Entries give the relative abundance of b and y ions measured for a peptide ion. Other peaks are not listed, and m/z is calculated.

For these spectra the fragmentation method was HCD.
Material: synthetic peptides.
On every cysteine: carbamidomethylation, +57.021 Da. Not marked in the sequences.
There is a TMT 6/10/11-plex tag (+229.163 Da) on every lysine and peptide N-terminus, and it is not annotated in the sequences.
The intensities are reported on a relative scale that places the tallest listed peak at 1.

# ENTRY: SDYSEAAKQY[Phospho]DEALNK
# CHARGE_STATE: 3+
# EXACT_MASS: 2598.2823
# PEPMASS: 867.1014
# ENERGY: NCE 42
# mass/charge	Abundance	label
317.202	0.190	b1
376.276	0.600	y1
432.229	1.000	b2
490.319	0.450	y2
595.292	0.180	b3
603.403	0.190	y3
655.853	0.230	b8++
674.440	0.260	y4
682.325	0.220	b4
719.883	0.120	b9++
803.482	0.270	y5
811.367	0.530	b5
859.450	0.200	y10++
882.404	0.360	b6
898.911	0.110	b11++
918.509	0.100	y6
953.441	0.240	b7
963.432	0.060	b12++
1161.539	0.070	y7

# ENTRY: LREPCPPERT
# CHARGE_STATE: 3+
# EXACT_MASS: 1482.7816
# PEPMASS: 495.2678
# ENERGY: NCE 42
# mass/charge	Abundance	label
120.066	0.211	y1
250.181	0.408	b2++
276.167	0.211	y2
300.161	0.056	y5++
314.703	0.197	b3++
343.254	0.225	b1
363.229	0.127	b4++
405.209	0.042	y3
443.244	0.803	b5++
491.771	0.211	b6++
499.355	0.042	b2
502.262	0.465	y4
540.297	0.085	b7++
599.315	1.000	y5
604.818	0.366	b8++
725.451	0.042	b4
759.345	0.127	y6
856.398	0.380	y7
985.441	0.056	y8

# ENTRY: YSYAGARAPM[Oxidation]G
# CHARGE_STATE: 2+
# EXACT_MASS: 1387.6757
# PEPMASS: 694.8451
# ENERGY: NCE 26
# mass/charge	Abundance	label
223.075	0.070	y2
320.127	1.000	y3
391.165	0.320	y4
393.234	0.940	b1
480.266	0.410	b2
499.766	0.870	b7++
535.285	0.920	b8++
547.266	0.050	y5
583.811	0.050	b9++
618.303	0.060	y6
643.329	0.410	b3
657.329	0.430	b10++
675.324	0.350	y7
714.366	0.420	b4
746.361	0.310	y8
771.387	0.180	b5
842.425	0.170	b6
909.425	0.300	y9
996.457	0.740	y10
998.526	0.100	b7
1069.563	0.100	b8

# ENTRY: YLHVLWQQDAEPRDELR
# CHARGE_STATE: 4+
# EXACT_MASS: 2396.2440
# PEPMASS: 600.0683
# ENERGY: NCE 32
# mass/charge	Abundance	label
175.119	0.200	y1
288.203	0.370	y2
322.192	1.000	b3++
371.726	0.280	b4++
393.217	0.590	y6++
417.246	0.130	y3
428.268	0.070	b5++
493.257	0.350	y8++
506.318	0.970	b2
521.308	0.020	b6++
532.273	0.050	y4
550.770	0.080	y9++
585.337	0.040	b7++
614.799	0.140	y10++
643.377	0.740	b3
678.829	0.220	y11++
706.880	0.030	b9++
742.445	0.180	b4
771.868	0.440	y12++
785.426	0.090	y6
828.410	0.310	y13++
855.529	0.110	b5
877.945	0.050	y14++
985.506	0.030	y8

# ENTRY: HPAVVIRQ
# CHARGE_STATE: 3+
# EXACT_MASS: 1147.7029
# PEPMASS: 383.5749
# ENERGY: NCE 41
# mass/charge	Abundance	label
147.076	0.050	y1
184.118	0.080	b1++
232.645	0.050	b2++
268.163	0.050	b3++
303.178	0.050	y2
367.229	1.000	b1
416.262	0.090	y3
464.282	0.040	b2
515.330	0.160	y4
535.319	0.060	b3
614.398	0.140	y5
634.387	0.020	b4
685.436	0.120	y6

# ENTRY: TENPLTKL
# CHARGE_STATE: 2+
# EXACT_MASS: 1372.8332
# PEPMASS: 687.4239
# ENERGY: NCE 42
# mass/charge	Abundance	label
331.218	0.510	b1
460.260	0.870	b2
489.360	0.440	y2
574.303	1.000	b3
590.407	0.510	y3
621.877	0.090	b7++
671.356	0.260	b4
703.492	0.100	y4
784.440	0.270	b5
800.544	0.570	y5
885.488	0.170	b6
914.587	0.130	y6
1043.630	0.090	y7

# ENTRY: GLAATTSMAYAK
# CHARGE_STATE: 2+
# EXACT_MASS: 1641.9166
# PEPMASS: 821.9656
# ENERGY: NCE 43
# mass/charge	Abundance	label
287.192	0.990	b1
376.276	0.750	y1
400.276	0.990	b2
447.313	0.450	y2
471.313	1.000	b3
542.350	0.690	b4
610.376	0.290	y3
643.398	0.360	b5
681.413	0.270	y4
744.445	0.270	b6
812.454	0.080	y5
831.477	0.390	b7
899.486	0.160	y6
962.518	0.200	b8
1000.534	0.070	y7
1033.555	0.220	b9
1101.581	0.050	y8

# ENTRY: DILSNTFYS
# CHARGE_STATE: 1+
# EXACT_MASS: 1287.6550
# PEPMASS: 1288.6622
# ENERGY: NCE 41
# mass/charge	Abundance	label
345.197	1.000	b1
458.281	0.360	b2
571.365	0.190	b3
658.397	0.100	b4
772.440	0.080	b5
873.488	0.020	b6

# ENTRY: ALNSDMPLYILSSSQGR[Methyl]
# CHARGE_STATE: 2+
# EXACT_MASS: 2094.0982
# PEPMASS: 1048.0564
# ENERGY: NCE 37
# mass/charge	Abundance	label
189.135	0.140	y1
246.156	0.040	y2
301.207	0.580	b1
374.215	0.140	y3
414.291	0.290	b2
461.247	0.040	y4
528.334	0.240	b3
548.279	0.050	y5
615.366	0.090	b4
635.311	0.100	y6
730.393	1.000	b5
748.395	0.120	y7
861.434	0.470	b6
958.487	0.070	b7
1024.542	0.120	y9
1071.571	0.230	b8
1137.626	0.030	y10
1234.679	0.510	y11
1347.718	0.110	b10
1365.719	0.360	y12
1460.802	0.030	b11
1480.746	0.060	y13
1547.834	0.010	b12
1567.778	0.080	y14
1681.821	0.110	y15
1794.906	0.060	y16

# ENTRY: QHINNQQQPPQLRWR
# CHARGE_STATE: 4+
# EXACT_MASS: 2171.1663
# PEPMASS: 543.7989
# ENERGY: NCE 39
# mass/charge	Abundance	label
175.119	0.170	y1
248.147	0.220	b2++
304.690	0.080	b3++
318.187	0.020	y7+++
358.229	0.460	b1
361.198	0.060	y2
361.711	0.220	b4++
418.732	0.170	b5++
428.251	0.180	y6++
476.777	0.650	y7++
482.762	0.100	b6++
495.288	1.000	b2
540.807	0.130	y8++
546.791	0.050	b7++
604.836	0.140	y9++
608.372	0.100	b3
610.820	0.010	b8++
630.383	0.010	y4
668.865	0.100	y10++
722.415	0.050	b4
725.887	0.140	y11++
782.908	0.190	y12++
836.458	0.040	b5
839.450	0.060	y13++
855.495	0.030	y6
952.548	0.060	y7

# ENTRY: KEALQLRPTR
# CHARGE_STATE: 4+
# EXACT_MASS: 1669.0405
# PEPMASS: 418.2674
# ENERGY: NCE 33
# mass/charge	Abundance	label
175.119	0.656	y1
187.113	0.078	y3++
265.164	0.031	y4++
276.167	0.047	y2
294.218	0.094	b1++
321.706	0.016	y5++
358.739	0.375	b2++
373.219	0.750	y3
385.735	0.219	y6++
394.258	1.000	b3++
433.283	0.281	b7+++
442.277	0.062	y7++
450.800	0.719	b4++
477.796	0.203	y8++
499.317	0.297	b9+++
514.829	0.594	b5++
542.317	0.203	y9++
571.371	0.156	b6++

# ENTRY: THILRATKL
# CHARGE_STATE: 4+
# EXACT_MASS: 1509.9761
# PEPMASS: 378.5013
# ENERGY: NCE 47
# mass/charge	Abundance	label
132.102	0.100	y1
234.642	0.120	b2++
291.184	0.060	b3++
331.218	1.000	b1
409.276	0.100	y5++
425.777	0.030	b5++
465.819	0.100	y6++
468.277	0.590	b2
489.360	0.100	y2
522.361	0.040	y7++
581.361	0.070	b3
590.407	0.050	y3
661.445	0.120	y4
694.445	0.020	b4